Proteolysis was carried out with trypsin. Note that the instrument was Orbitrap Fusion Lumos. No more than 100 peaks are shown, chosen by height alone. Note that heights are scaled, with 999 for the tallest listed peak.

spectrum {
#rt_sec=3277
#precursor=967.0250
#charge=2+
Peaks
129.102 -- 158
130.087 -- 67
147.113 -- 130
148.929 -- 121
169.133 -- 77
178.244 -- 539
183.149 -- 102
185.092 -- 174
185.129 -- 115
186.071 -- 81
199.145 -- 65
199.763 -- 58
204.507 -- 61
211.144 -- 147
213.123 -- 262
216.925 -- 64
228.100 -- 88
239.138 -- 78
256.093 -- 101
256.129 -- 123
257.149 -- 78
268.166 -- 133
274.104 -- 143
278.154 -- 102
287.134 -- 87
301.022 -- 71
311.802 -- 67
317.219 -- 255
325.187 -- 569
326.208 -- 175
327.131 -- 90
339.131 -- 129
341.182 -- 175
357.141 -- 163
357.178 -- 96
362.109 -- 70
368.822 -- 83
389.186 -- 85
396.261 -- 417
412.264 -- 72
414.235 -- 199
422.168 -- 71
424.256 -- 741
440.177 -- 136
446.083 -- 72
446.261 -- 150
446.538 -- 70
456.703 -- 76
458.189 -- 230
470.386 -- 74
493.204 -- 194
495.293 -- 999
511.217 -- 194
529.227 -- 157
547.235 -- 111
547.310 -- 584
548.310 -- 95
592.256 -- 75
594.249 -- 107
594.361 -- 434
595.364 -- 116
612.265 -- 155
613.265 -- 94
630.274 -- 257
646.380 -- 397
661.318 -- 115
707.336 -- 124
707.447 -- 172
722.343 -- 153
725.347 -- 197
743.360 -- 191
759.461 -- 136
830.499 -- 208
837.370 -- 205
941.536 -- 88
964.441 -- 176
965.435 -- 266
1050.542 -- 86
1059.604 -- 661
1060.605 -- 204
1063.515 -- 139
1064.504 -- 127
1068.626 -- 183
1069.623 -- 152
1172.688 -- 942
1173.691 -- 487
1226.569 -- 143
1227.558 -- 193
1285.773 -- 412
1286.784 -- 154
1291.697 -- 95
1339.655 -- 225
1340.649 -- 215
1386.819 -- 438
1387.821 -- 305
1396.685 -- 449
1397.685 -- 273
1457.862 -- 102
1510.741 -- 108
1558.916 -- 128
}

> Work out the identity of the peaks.
ion	m/z
y1-H2O	129.102
y1-NH3	130.087
y1	147.113
b3-H2O	256.093
b3	274.104
y3	317.219
b4-H2O	357.141
int LTQA	414.235
y4	446.261
b5-H2O	458.189
b6-H2O	529.227
b6	547.235
y5	547.310
y5 iso1	548.310
b7-H2O	630.274
y6	646.380
b8-H2O	743.360
y7	759.461
y8	830.499
y9-NH3	941.536
y10	1059.604
y10 iso1	1060.605
y11	1172.688
y11 iso1	1173.691
y12	1285.773
y12 iso1	1286.784
y13	1386.819
y13 iso1	1387.821
y14	1457.862
y15	1558.916

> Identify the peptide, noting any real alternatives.
DGTTTATILTQAIVTEGLK - 99%

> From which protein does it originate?
Chaperonin GroEL (groL, A0A246EU22), residues 86 to 104 (not unique: other genes encoding it, 1).

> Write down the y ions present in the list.
y1, y3, y4, y5, y6, y7, y8, y10, y11, y12, y13, y14 and y15.